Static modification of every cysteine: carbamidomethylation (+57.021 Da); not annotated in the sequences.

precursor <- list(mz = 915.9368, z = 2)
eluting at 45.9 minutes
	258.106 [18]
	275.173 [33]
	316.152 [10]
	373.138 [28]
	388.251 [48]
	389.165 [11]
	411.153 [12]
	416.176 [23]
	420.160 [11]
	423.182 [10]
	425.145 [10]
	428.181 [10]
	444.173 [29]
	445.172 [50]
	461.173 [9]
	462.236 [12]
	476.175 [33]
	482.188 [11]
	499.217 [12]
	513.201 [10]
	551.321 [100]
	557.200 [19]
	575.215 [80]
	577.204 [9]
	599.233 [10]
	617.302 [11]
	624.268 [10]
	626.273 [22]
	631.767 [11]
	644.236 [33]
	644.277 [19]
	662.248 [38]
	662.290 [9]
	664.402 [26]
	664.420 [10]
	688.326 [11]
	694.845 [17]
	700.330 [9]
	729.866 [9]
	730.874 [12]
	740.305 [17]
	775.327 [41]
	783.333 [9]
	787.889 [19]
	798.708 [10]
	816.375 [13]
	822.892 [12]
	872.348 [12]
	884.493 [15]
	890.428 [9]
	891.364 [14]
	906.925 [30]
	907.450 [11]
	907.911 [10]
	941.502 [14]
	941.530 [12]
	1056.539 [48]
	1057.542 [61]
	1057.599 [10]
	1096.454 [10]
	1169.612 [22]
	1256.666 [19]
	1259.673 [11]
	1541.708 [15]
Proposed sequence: GEADAMSLDGGYIYIAGK
Match probability: 0.50
Also possible: GEADAMSLDGGYLYIAGK 0.50
Assigned peaks (best match):
	258.106 [18] (b3)
	275.173 [33] (y3)
	316.152 [10] (int(SLD))
	373.138 [28] (b4)
	388.251 [48] (y4)
	389.165 [11] (unknown)
	411.153 [12] (unknown)
	416.176 [23] (a5)
	420.160 [11] (unknown)
	423.182 [10] (unknown)
	425.145 [10] (unknown)
	428.181 [10] (unknown)
	444.173 [29] (b5)
	445.172 [50] (unknown)
	461.173 [9] (unknown)
	462.236 [12] (unknown)
	476.175 [33] (unknown)
	482.188 [11] (unknown)
	499.217 [12] (unknown)
	513.201 [10] (unknown)
	551.321 [100] (y5)
	557.200 [19] (b6-H2O)
	575.215 [80] (b6)
	577.204 [9] (unknown)
	599.233 [10] (unknown)
	617.302 [11] (unknown)
	624.268 [10] (unknown)
	626.273 [22] (unknown)
	631.767 [11] (unknown)
	644.236 [33] (b7-H2O)
	644.277 [19] (unknown)
	662.248 [38] (b7)
	662.290 [9] (unknown)
	664.402 [26] (y6)
	664.420 [10] (unknown)
	688.326 [11] (unknown)
	694.845 [17] (unknown)
	700.330 [9] (unknown)
	729.866 [9] (y14^2)
	730.874 [12] (unknown)
	740.305 [17] (unknown)
	775.327 [41] (b8)
	783.333 [9] (unknown)
	787.889 [19] (unknown)
	798.708 [10] (unknown)
	816.375 [13] (unknown)
	822.892 [12] (y16^2)
	872.348 [12] (b9-H2O)
	884.493 [15] (y8)
	890.428 [9] (unknown)
	891.364 [14] (unknown)
	906.925 [30] (p-H2O^2)
	907.450 [11] (unknown)
	907.911 [10] (unknown)
	941.502 [14] (y9)
	941.530 [12] (unknown)
	1056.539 [48] (y10)
	1057.542 [61] (y10 13C)
	1057.599 [10] (unknown)
	1096.454 [10] (unknown)
	1169.612 [22] (y11)
	1256.666 [19] (y12)
	1259.673 [11] (unknown)
	1541.708 [15] (unknown)

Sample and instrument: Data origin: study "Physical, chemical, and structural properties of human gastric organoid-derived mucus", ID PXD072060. The study covers Homo sapiens and Sus scrofa domesticus. Recorded for this sample: material: bioengineered gastric mucus (organoid air-liquid interface monolayer); strain: gastric organoid. Proteolytic enzyme: trypsin. Which instrument? Bruker Daltonics timsTOF series.